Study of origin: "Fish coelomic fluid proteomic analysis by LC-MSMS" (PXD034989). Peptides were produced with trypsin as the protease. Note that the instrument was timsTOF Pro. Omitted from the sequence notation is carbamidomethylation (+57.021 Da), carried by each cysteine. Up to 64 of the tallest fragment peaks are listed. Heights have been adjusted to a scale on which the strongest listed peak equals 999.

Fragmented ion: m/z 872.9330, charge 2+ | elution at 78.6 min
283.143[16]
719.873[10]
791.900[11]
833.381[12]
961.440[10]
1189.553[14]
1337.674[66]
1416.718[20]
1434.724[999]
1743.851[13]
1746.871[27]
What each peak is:
y11	1337.674
y12 +P	1434.724
y12-H2O	1416.718
a2	283.143
Peptide matches: {"YFPPSFEFQQIDVK": 0.60}
Neutral mass: 1743.851 Da